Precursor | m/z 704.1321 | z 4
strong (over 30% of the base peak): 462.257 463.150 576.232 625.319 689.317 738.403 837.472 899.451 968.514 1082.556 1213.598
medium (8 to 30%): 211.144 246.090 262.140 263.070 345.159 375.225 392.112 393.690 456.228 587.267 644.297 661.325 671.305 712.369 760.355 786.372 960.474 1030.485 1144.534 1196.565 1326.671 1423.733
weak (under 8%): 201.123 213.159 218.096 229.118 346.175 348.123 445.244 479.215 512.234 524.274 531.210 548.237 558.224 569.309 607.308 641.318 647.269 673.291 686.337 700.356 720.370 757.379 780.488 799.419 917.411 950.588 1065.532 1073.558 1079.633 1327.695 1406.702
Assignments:
647.269 y5
760.355 y6
960.474 y8
1073.558 y9
Peptide candidates: {"VNDILELYGILSVDPVLSILNNDER": "60%"}
Precursor neutral mass: 2812.499 Da

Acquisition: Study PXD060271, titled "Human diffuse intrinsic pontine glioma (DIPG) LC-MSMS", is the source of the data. Origin (species): Homo sapiens. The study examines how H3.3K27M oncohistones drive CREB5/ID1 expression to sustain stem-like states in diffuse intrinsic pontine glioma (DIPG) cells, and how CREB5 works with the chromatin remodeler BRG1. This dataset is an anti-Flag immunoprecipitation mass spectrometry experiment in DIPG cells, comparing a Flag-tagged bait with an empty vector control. Digest: trypsin. Acquired on Q Exactive HF with HCD.